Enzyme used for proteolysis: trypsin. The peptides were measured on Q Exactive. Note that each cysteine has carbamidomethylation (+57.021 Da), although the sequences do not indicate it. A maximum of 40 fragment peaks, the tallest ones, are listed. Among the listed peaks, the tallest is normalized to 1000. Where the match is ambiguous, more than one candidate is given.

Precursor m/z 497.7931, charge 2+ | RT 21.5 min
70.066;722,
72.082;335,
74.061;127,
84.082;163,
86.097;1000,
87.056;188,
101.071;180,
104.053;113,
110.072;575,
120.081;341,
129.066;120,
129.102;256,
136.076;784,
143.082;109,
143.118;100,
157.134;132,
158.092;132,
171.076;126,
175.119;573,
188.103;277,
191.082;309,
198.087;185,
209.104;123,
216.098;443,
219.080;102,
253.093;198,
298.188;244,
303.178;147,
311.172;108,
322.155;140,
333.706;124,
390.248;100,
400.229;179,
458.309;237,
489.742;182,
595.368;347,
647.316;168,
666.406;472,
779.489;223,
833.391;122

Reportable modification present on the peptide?
No, there is none to report.

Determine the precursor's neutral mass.
993.572 Da; that is (m/z − 1.00728) times 2.

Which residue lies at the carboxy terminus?
Arginine (R)

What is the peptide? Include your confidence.
* NTLAHAVIR (confident, 99%)

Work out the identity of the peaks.
immonium V = 72.082; immonium T = 74.061; immonium L/I = 86.097; a1 = 87.056; immonium H = 110.072; y1-NH3 = 158.092; y1 = 175.119; a2 = 188.103; b2-H2O = 198.087; internal AH = 209.104; b2 = 216.098; y5^2 = 298.188; b3-H2O = 311.172; y6^2 = 333.706; y7^2 = 390.248; y4 = 458.309; y5 = 595.368; y6 = 666.406; y7 = 779.489